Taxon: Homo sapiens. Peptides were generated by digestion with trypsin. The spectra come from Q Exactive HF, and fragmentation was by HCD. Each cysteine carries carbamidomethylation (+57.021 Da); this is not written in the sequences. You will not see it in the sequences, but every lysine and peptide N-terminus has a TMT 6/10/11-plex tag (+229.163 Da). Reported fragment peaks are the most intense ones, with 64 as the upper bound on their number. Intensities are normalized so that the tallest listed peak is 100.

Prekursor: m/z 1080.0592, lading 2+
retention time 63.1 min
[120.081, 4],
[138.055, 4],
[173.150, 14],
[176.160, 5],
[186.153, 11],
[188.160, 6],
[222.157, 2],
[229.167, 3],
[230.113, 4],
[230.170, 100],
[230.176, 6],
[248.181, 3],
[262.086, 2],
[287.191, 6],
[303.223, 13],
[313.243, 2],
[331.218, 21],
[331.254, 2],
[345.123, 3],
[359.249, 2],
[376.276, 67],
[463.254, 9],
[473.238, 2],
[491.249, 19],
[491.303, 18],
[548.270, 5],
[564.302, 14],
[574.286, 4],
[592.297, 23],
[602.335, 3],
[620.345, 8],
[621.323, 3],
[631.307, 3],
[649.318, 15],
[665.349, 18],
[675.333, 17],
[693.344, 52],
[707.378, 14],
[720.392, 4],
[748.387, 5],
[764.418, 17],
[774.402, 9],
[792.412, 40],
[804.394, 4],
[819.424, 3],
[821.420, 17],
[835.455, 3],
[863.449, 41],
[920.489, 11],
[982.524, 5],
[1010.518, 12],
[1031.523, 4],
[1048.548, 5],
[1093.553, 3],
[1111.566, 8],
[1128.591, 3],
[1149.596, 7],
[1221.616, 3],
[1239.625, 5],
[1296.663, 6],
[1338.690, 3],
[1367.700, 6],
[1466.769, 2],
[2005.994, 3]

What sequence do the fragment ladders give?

The uncharged mass of the precursor at m/z 1080.0592 (2+) is 2158.104 Da.

y-ion series, C-terminus onward, starting at 19.018 (water plus a proton):
y1 376.276: +357.258 = K(+229.16)
y2 491.303: +115.027 = D
y3 620.345: +129.042 = E
y4 707.378: +87.033 = S
y5 821.420: +114.042 = N
y6 920.489: +99.069 = V
y7 1048.548: +128.059 = Q
y8 1149.596: +101.048 = T
y9 1296.663: +147.067 = F
y10 1367.700: +71.037 = A
y11 1466.769: +99.069 = V
Last y ion to whole peptide (MH+): 692.34 = an open gap

Start at 1.007 (a proton) and follow the b series from the N-terminus:
b1 331.218: +330.211 = T with the terminal +229.16
b2 491.249: +160.031 = C(+57.02)
b3 592.297: +101.048 = T
b4 693.344: +101.047 = T
b5 792.412: +99.068 = V
b6 863.449: +71.037 = A
b7 1010.518: +147.069 = F
b8 1111.566: +101.048 = T
b9 1239.625: +128.059 = Q
b10 1338.690: +99.065 = V

Sequence matched: TCTTVAFTQVNSEDK (theoretical mass 2158.098 Da).

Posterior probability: 0.99
Annotated peaks: 230.170 intact tag; 376.276 y1; 693.344 b4; 863.449 b6; 792.412 b5; 592.297 b3; 331.218 b1; 491.249 b2; 491.303 y2; 665.349 a4; 675.333 b4-18; 821.420 y5; 764.418 a5; 707.378 y4; 564.302 a3; 303.223 a1; 1010.518 b7; 920.489 y6; 463.254 a2; 774.402 b5-18; 1111.566 b8; 620.345 y3; 1149.596 y8; 1367.700 y10; 1296.663 y9; 1239.625 b9; 1048.548 y7; 982.524 a7; 120.081 imm. F; 804.394 y5-17; 230.113 int TQ; 574.286 b3-18; 1031.523 y7-17; 1093.553 b8-18; 602.335 y3-18; 1221.616 b9-18; 835.455 a6; 1338.690 b10; 1466.769 y11; 473.238 b2-18; 359.249 y1-17; 262.086 int CT